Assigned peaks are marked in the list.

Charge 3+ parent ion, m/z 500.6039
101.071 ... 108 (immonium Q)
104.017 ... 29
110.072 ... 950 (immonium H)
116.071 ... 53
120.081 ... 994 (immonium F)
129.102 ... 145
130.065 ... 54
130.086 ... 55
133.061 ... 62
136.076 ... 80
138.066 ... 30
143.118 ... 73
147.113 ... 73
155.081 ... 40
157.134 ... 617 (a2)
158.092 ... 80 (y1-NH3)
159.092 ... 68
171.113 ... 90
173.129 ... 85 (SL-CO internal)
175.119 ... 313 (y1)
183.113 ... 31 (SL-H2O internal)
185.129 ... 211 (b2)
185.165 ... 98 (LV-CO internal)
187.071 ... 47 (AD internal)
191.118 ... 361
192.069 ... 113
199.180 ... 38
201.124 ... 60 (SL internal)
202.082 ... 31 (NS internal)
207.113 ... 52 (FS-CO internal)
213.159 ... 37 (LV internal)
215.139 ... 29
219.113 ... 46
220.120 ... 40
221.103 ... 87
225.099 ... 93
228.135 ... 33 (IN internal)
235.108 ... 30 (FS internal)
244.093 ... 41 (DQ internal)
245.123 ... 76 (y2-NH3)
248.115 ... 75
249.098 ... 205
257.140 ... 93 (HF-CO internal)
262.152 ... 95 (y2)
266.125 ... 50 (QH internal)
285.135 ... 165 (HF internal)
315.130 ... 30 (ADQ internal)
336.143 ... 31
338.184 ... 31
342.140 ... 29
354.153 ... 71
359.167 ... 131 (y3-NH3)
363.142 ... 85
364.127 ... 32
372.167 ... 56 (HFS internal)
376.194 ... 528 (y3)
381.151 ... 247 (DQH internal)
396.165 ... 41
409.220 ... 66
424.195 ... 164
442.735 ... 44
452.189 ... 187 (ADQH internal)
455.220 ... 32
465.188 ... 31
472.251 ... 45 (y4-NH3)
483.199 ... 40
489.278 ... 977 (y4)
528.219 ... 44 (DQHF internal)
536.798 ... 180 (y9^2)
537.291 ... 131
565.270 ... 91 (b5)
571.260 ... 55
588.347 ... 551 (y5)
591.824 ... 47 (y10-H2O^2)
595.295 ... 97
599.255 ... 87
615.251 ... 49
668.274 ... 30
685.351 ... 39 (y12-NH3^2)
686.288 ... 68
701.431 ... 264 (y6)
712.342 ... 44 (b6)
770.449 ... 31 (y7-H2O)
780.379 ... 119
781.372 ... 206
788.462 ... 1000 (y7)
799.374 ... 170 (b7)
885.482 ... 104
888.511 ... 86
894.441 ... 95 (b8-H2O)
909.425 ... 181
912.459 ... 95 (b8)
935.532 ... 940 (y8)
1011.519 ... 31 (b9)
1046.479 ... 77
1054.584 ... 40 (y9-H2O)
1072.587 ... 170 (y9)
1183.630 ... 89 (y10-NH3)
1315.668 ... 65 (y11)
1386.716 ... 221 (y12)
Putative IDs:
1) LADQHFSLVINSR (prob. 99%)
Elemental formula: C66H106N20O20 | Backbone bonds with an ion: 11 of 12 | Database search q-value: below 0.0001 | Protein: NADPH-dependent reductase BacG (bacG, P39644) | Organism: Bacillus subtilis

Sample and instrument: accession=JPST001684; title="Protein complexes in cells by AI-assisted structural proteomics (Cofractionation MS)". In terms of species, the sample is from Bacillus subtilis subsp. subtilis str. 168. The enzyme used for digestion was trypsin. Data were collected on Q Exactive.